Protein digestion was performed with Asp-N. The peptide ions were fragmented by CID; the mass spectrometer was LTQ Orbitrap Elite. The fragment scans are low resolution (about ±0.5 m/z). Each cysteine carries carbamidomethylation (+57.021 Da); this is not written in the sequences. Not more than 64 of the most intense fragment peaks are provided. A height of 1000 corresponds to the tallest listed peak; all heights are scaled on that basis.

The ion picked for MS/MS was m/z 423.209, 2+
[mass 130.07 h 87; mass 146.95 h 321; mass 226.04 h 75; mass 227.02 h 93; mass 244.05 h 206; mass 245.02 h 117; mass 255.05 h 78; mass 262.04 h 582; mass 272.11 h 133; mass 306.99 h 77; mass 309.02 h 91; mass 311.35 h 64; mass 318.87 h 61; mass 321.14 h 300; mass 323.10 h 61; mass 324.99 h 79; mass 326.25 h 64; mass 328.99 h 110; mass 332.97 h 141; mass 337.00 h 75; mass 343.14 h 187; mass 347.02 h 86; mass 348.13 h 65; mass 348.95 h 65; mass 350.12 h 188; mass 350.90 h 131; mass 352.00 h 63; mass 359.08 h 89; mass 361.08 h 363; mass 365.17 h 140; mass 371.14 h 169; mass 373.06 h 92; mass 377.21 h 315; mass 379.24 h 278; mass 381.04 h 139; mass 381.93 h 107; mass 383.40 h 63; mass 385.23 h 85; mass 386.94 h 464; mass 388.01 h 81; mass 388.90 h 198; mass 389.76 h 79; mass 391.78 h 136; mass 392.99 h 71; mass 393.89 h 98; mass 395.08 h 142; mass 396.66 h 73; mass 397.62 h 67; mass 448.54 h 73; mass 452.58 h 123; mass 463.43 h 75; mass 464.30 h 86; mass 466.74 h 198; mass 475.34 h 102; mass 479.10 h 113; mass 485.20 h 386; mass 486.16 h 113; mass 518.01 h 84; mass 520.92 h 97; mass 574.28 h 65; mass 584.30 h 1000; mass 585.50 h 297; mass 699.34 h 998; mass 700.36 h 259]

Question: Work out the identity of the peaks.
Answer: 146.95 is y1 +Q; 262.04 is y2 +D; 361.08 is y3 +V; 574.28 is y5 +VN; 272.11 is b2 +DR; 371.14 is b3 +V; 485.20 is b4 +N; 584.30 is b5 +V; 699.34 is b6 +D; 255.05 is b2-NH3; 244.05 is a2 or y2-H2O; 343.14 is a3 or y3-H2O; 486.16 is b4 M+1; 700.36 is b6 M+1

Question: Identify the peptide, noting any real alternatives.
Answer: DRVNVDQ
Confidence in the match: firm, 99%
Not ruled out: -